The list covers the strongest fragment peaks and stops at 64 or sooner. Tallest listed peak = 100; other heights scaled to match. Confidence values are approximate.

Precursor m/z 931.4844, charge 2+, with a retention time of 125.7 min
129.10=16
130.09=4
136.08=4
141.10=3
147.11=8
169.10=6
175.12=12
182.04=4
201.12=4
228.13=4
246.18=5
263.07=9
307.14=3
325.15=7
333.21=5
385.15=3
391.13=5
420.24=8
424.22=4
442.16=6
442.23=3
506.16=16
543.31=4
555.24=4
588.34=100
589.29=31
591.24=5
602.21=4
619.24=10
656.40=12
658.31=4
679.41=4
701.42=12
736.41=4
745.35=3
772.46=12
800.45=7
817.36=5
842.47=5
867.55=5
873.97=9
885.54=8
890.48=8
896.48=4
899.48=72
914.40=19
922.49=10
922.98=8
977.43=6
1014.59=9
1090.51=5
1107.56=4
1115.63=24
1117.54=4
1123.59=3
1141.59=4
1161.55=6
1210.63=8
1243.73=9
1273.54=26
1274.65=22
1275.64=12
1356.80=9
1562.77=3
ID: DM[Oxidation]QDLKTELAIPASSVK
Confidence: confident
Elemental formula: C79H136N20O29S
Precursor mass error: +2.1 ppm
Matched intensity: 66%
Bond coverage: 15 of 16
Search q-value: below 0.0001
Residues the ladder does not order: P12-A13
Fragment assignments: 147.11 (y(1)), 246.18 (y(2)), 333.21 (y(3)), 420.24 (y(4)), 588.34 (y(6)), 701.42 (y(7)), 772.46 (y(8)), 885.54 (y(9)), 1014.59 (y(10)), 1115.63 (y(11)), 1243.73 (y(12)), 1356.80 (y(13)), 736.41 (y(14)++), 800.45 (y(15)++), 873.97 (y(16)++), 263.07 (b(2)), 391.13 (b(3)), 506.16 (b(4)), 619.24 (b(5)), 977.43 (b(8)), 1090.51 (b(9)), 1161.55 (b(10)), 129.10 (y(1)-H2O), 130.09 (y(1)-NH3), 442.16 (b(4)-CH4SO), 555.24 (b(5)-CH4SO), 602.21 (b(5)-NH3), 1210.63 (b(11)-CH4SO), 591.24 (a(5)), 899.48 (precursor-CH4SO++), 922.49 (precursor-H2O++), 922.98 (precursor-NH3++), 141.10 (internal PA-CO), 169.10 (internal PA), 442.23 (internal PASSV)

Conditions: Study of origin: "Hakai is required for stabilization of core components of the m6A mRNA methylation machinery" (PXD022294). Sampled organism(s): Drosophila melanogaster. Digestion was done with trypsin. For these measurements the instrument was Q Exactive Plus and fragmentation was done by HCD.